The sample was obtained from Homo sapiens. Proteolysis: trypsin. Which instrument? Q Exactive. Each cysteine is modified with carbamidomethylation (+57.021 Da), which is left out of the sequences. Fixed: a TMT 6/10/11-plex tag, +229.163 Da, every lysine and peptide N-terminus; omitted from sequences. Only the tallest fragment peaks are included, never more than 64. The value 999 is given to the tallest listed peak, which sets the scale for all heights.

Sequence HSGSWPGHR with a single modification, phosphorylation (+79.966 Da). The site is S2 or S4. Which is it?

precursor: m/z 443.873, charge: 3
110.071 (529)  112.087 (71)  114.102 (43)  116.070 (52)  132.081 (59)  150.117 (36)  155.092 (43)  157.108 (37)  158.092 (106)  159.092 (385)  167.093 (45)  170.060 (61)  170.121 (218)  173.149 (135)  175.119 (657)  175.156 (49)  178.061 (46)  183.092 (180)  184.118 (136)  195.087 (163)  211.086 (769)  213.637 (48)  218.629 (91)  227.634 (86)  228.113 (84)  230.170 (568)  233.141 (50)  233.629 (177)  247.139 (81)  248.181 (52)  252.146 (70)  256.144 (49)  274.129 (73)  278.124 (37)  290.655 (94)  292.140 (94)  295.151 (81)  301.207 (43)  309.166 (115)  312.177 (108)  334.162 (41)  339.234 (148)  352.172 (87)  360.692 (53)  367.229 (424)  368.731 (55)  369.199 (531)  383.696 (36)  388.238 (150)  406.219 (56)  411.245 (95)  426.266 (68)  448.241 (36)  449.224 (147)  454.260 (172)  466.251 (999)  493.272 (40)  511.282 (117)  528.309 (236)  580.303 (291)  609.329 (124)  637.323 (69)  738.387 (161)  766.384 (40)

b2 2+ at 227.634, b2 at 454.260 and b3 at 511.282 will fit S4 but will not fit S2. The modification lies on S4, hence HSGS[Phospho]WPGHR.

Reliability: 99%
Explained peaks: immonium H (110.071), immonium R-NH3 (112.087), y1-H2O (157.108), y1-NH3 (158.092), immonium W (159.092), int. GH-CO (167.093), y1 (175.119), b1 2+ (184.118), int. GH (195.087), b2-H2O 2+ (218.629), b2 2+ (227.634), whole tag (230.170), y4 2+ (233.629), b3-H2O 2+ (247.139), b3 2+ (256.144), b4-H3PO4 2+ (290.655), int. PGH (292.140), y2-NH3 (295.151), y2 (312.177), a1 (339.234), y3-NH3 (352.172), b1 (367.229), y3 (369.199), b5-H3PO4 2+ (383.696), a2 (426.266), y4-H2O (448.241), y4-NH3 (449.224), b2 (454.260), y4 (466.251), b3-H2O (493.272), b3 (511.282), b4-H3PO4 (580.303), b5-H3PO4 (766.384)